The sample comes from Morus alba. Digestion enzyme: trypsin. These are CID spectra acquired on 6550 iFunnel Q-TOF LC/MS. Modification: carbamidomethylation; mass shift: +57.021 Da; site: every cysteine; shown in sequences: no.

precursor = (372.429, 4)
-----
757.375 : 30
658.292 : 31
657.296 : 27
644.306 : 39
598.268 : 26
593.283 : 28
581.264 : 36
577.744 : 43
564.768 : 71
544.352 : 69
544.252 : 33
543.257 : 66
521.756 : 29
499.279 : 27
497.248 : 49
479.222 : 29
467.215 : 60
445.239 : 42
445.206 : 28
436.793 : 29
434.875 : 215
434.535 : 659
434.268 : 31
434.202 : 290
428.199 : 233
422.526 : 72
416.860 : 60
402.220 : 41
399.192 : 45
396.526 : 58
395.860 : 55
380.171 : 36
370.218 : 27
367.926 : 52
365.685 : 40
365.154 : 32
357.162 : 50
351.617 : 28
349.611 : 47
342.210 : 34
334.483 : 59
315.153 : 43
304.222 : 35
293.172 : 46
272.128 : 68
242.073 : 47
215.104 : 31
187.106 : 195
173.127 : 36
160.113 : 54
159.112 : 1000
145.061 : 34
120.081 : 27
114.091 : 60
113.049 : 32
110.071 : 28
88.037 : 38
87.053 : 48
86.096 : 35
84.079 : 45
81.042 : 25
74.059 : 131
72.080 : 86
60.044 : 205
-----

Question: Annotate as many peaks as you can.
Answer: a1 (60.044), imm V (72.080), y1++ (74.059), imm K-NH3 (84.079), imm L/I (86.096), imm H (110.071), imm F (120.081), GS internal (145.061), a2 (159.112), b2 (187.106), y5++ (272.128), precursor-H2O++++ (367.926), y11+++ (395.860), y3 (399.192), y12+++ (434.202), y13+++ (467.215), y5 (543.257), y10++ (564.768), y11++ (593.283), y6 (644.306), y7 (757.375)

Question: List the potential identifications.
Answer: {"SVDGSHFLTGSHDK": 0.99}